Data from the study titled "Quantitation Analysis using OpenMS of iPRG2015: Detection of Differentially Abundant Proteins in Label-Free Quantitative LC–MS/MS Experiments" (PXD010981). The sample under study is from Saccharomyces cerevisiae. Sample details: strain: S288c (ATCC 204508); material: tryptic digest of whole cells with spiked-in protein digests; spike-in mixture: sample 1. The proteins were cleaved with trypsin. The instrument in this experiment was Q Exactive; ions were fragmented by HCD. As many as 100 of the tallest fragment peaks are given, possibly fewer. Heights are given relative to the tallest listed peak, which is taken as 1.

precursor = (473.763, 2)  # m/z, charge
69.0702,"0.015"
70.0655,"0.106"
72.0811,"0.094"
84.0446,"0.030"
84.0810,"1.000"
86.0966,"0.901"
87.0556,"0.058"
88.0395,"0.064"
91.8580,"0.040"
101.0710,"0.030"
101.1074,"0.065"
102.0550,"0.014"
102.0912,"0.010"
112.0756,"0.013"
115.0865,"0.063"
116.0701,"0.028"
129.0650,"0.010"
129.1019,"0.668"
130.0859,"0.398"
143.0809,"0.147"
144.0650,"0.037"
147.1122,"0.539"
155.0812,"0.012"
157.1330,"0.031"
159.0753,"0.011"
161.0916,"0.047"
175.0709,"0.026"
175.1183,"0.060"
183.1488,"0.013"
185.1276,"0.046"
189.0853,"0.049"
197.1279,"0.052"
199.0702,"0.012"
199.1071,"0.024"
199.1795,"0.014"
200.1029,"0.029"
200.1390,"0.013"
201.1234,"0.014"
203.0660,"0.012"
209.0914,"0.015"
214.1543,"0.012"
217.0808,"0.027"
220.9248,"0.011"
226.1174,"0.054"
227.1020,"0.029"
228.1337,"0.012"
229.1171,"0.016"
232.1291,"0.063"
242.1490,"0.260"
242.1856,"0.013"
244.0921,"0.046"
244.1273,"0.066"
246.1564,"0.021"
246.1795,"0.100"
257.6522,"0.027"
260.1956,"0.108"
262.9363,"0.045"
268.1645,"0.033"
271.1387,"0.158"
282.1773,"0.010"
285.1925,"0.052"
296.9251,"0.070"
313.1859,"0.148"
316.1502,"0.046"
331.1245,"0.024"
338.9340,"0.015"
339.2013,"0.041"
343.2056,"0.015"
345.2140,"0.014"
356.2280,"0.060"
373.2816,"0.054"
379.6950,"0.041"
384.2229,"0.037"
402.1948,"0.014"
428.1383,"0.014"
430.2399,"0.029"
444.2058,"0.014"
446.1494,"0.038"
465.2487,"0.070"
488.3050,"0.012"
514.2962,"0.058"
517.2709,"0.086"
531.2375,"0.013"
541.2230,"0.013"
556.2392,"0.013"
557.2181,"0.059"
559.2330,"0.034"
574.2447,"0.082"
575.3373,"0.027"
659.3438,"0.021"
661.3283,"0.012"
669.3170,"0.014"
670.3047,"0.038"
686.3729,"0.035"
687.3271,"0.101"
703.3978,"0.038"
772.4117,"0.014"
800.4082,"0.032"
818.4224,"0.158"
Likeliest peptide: KDQSDLIK (prob. 99%)
PTMs: none; Molecular formula: C40H71N11O15; Calculated monoisotopic mass: 945.5131 Da; Bond coverage: 7 of 7; From protein: Alanine--tRNA ligase, mitochondrial (ALA1, P40825)
Assignments: 84.0810 [immonium K-NH3], 86.0966 [immonium L/I], 129.1019 [y1-H2O+], 147.1122 [y1+], 130.0859 [y1-NH3+], 818.4224 [y7+], 260.1956 [y2+], 687.3271 [b6+], 574.2447 [b5+], 465.2487 [parent-NH3++], 244.1273 [b2+], 101.1074 [a1+], 88.0395 [immonium D], 557.2181 [b5-NH3+], 226.1174 [b2-H2O+], 373.2816 [y3+], 316.1502 [int(SDL)], 446.1494 [int(DQSD)], 670.3047 [b6-NH3+], 703.3978 [y6+], 686.3729 [y6-NH3+], 800.4082 [b7+], 84.0446 [immonium Q-NH3], 101.0710 [immonium Q], 227.1020 [b2-NH3+], 575.3373 [y5+], 331.1245 [int(DQS)], 669.3170 [b6-H2O+], 444.2058 [int(QSDL)], 772.4117 [a7+], 242.1856 [y2-H2O+], 556.2392 [b5-H2O+], 488.3050 [y4+]